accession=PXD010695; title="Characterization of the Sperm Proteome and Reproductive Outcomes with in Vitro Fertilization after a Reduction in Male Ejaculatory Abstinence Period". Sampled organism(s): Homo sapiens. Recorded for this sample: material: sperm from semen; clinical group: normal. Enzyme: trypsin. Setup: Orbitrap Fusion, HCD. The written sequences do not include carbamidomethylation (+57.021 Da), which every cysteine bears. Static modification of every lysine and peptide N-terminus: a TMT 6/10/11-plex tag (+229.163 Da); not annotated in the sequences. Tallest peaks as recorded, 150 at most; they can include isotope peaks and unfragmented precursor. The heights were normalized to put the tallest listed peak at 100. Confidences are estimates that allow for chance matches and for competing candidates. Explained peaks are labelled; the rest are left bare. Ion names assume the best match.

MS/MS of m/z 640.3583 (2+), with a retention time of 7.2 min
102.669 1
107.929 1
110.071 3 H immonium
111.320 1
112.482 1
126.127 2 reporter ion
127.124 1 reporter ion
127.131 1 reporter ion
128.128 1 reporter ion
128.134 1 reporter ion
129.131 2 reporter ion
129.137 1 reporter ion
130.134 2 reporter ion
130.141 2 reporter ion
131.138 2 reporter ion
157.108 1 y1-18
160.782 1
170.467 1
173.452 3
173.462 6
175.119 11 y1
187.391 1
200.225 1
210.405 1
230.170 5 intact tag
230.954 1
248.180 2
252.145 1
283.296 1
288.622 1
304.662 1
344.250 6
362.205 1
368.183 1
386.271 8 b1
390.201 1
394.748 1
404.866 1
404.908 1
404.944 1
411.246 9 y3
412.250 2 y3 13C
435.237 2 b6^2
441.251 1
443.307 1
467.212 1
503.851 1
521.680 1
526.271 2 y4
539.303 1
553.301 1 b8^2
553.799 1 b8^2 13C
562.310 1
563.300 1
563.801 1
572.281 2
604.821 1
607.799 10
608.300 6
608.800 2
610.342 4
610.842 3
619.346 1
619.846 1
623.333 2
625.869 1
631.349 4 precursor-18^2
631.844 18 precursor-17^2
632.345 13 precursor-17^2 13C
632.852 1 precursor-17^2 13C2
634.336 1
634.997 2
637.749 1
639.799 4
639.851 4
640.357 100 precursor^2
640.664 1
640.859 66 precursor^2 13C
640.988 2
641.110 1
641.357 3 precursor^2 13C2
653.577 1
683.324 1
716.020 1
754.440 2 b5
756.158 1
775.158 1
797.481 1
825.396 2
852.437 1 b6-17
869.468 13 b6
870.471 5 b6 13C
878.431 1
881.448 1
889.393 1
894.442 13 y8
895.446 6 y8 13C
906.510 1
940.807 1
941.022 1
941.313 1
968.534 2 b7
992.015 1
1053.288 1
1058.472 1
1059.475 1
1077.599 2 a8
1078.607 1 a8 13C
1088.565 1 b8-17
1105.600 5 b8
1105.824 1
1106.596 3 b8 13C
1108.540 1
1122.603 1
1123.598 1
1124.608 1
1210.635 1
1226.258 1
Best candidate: RPAAEDVHR - strong, 85%
Formula: C51[13C]4H91N18[15N]O16; Bonds covered: 5 of 8; From protein: Serine/threonine-protein kinase LMTK2 (LMTK2, Q8IWU2); Protein positions: 397-405; Species: Homo sapiens; Neutral mass: 1278.702 Da; Stretches of unproven order: P2-E5